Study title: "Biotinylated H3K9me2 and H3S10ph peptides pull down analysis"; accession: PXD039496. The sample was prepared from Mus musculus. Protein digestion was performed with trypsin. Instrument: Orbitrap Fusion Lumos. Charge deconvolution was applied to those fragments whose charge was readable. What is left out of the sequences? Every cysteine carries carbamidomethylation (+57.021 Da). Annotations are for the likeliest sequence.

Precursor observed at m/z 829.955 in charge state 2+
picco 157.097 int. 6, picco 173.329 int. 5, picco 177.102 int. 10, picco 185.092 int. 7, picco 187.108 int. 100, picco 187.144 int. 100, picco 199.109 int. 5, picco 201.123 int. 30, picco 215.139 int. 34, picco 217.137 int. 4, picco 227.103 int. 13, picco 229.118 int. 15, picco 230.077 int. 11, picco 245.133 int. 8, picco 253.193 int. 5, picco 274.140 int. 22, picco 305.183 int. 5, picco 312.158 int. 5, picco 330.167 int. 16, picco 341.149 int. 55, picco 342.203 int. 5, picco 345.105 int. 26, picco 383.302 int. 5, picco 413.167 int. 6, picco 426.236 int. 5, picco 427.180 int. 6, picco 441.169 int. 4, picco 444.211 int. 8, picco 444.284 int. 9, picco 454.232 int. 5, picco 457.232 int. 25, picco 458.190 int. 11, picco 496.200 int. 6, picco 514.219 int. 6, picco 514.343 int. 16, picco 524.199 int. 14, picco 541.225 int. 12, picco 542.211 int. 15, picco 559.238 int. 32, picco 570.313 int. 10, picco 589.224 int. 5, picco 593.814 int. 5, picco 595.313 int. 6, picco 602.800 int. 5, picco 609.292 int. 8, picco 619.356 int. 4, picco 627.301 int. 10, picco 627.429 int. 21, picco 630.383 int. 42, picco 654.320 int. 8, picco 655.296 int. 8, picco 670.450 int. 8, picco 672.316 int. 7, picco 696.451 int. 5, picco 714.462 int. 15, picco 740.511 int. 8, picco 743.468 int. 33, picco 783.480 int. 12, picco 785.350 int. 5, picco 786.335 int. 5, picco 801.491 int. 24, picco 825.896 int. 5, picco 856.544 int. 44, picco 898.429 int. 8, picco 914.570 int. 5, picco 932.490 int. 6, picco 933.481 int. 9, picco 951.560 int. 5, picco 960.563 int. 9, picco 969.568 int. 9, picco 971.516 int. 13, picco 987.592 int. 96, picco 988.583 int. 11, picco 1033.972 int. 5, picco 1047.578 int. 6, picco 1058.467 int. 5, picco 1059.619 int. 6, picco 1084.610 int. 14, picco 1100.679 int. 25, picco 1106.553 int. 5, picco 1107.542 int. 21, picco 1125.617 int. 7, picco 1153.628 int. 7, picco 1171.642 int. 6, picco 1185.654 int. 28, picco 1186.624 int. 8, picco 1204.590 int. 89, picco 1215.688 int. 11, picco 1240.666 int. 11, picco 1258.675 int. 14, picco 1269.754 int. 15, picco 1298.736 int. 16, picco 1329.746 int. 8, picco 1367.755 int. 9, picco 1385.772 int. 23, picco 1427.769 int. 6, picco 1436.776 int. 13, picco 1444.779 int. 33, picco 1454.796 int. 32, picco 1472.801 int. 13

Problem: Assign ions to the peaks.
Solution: 187.144 is a2; 215.139 is b2; 312.158 is b3-H2O; 330.167 is b3; 345.105 is int(DND); 427.180 is b4-NH3; 444.211 is b4; 458.190 is int(LDND); 541.225 is b5-H2O; 542.211 is b5-NH3; 559.238 is b5; 570.313 is b10-H2O++; 630.383 is y6; 655.296 is b6-NH3; 672.316 is b6; 743.468 is y7; 785.350 is b7-H2O; 786.335 is b7-NH3; 856.544 is y8; 898.429 is b8-H2O; 987.592 is y9; 1100.679 is y10; 1329.746 is y12; 1444.779 is b13

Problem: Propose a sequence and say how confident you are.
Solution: TLDNDIMLIKLSSPV (very high)

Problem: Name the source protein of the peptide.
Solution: trypsin (Try10, Q792Z1), residues 103 to 117 (other genes whose proteins hold it: 1).

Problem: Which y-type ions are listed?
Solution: y6, y7, y8, y9, y10 and y12.